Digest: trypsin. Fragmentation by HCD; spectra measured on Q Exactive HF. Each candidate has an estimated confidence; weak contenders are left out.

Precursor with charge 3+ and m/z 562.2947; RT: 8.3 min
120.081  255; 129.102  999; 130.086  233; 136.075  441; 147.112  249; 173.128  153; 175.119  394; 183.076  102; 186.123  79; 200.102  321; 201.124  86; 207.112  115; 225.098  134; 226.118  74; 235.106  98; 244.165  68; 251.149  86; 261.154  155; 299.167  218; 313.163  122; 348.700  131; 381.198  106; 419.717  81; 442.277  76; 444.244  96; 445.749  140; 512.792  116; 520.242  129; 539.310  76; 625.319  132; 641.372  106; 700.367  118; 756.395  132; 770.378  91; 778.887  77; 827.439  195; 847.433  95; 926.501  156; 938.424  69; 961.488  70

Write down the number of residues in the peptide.
Residues: 15.

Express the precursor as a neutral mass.
Neutral mass = 3 × (m/z − 1.00728) = 1683.862 Da.

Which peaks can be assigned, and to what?
- y1, 147.112
- y3, 261.154
- y7, 700.367
- y8, 847.433
- y9, 961.488
- b2, 225.098
- b3, 381.198
- b5, 625.319
- b5^2, 313.163
- b7^2, 419.717
- y1-18, 129.102
- y1-17, 130.086
- y2-18, 186.123
- F immonium, 120.081

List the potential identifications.
SHRPFVNFGRPEGGK
Confidence: 0.99
Next best: none found

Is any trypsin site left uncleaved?
Missed sites: 0.

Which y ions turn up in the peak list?
y1, y3, y7, y8 and y9.

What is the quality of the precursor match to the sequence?
The theoretical m/z is 562.2937, which gives an error of +1.7 ppm.

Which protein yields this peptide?
RNA-binding protein 12B (RBM12B, Q8IXT5), residues 881 to 895.